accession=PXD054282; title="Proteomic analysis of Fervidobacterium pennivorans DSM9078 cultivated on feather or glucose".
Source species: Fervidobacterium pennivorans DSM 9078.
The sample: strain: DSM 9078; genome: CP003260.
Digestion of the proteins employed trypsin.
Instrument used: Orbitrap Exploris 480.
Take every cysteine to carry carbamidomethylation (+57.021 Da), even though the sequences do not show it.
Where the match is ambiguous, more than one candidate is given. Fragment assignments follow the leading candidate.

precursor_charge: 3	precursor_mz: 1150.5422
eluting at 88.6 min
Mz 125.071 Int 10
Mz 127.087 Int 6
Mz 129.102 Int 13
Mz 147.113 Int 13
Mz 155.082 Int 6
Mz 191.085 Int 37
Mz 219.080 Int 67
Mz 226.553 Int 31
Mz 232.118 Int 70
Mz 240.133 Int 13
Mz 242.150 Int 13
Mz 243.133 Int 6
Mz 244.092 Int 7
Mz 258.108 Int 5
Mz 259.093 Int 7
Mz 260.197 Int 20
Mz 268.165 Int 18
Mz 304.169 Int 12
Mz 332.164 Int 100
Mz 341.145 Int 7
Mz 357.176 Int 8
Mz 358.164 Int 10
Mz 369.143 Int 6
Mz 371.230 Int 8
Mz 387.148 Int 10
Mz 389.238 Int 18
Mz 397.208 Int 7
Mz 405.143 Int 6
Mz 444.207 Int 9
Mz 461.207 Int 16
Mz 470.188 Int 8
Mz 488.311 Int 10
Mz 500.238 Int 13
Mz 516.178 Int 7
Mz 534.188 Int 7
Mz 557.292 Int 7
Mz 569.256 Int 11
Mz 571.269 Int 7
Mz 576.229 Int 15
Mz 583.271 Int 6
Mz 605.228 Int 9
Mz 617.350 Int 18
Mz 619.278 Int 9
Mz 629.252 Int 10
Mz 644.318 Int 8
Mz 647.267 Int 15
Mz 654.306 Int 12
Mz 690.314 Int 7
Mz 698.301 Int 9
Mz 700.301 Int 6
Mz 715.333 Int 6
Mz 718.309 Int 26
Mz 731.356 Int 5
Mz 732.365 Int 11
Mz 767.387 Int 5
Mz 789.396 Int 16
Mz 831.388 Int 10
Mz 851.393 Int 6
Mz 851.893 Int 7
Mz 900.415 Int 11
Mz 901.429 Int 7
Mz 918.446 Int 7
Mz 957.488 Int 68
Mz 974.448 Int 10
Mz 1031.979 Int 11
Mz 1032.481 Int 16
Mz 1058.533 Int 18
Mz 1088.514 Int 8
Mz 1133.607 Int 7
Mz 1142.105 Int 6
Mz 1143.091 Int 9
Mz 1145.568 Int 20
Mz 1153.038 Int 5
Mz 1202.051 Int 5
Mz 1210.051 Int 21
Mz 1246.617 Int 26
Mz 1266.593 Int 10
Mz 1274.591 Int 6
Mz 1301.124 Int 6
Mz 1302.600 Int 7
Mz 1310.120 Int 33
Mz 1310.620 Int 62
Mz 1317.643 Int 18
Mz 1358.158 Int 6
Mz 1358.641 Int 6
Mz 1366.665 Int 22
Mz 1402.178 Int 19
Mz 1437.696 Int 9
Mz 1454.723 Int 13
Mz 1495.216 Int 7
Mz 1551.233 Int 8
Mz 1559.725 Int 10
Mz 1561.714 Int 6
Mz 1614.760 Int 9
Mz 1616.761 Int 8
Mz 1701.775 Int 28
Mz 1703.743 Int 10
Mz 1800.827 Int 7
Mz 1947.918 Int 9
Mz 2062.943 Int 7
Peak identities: y1 147.113 | y2 260.197 | y3 389.238 | y4 488.311 | y5 617.350 | y6 732.365 | y7 789.396 | y9 957.488 | y10 1058.533 | y12 1246.617 | y13 1317.643 | y14 1454.723 | y15 1614.760 | y16 1701.775 | y16 2+ 851.393 | y17 1800.827 | y18 1947.918 | y18 2+ 974.448 | y19 2062.943 | y19 2+ 1031.979 | y20 2+ 1088.514 | y22 2+ 1210.051 | y23 2+ 1266.593 | y24 2+ 1310.120 | y25 2+ 1366.665 | y26 2+ 1402.178 | y27 2+ 1437.696 | y28 2+ 1495.216 | y29 2+ 1559.725 | b2 219.080 | b3 332.164 | b4 461.207 | b5 576.229 | b6 647.267 | b7 718.309 | b8 831.388 | b11 1145.568 | b12 1274.591 | b21 2+ 1153.038 | y1-H2O 129.102 | y3-H2O 371.230 | y24-H2O 2+ 1301.124 | y25-NH3 2+ 1358.158 | y29-NH3 2+ 1551.233 | b2-CH4SO 155.082 | b3-CH4SO 268.165 | b4-CH4SO 397.208 | b6-CH4SO 583.271 | b6-H2O 629.252 | b7-CH4SO 654.306 | b7-H2O 700.301 | b9-H2O 900.415 | a2 191.085 | a3 304.169 | a6 619.278 | a7 690.314 | int(IE) 243.133 | int(NE) 244.092 | int(DAA) 258.108 | int(PAGD) 341.145 | int(INE) 357.176 | int(EDAA) 387.148 | int(SINE) 444.207 | int(PAGDE) 470.188 | int(PAGDEV) 569.256 | y16 2+ isotope 851.893 | y19 2+ isotope 1032.481 | y24 2+ isotope 1310.620
Proposed peptide: M[Oxidation]AIEDAALSINEIDFVSCHATSTPAGDEVELK (prob. 99%)
Theoretical neutral mass: 3448.6014 Da; Mass error: +1.0 ppm; Explained intensity: 76%; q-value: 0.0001; Organism: Fervidobacterium pennivorans; Order not fixed by the main ion series: M1-A2, P24-A25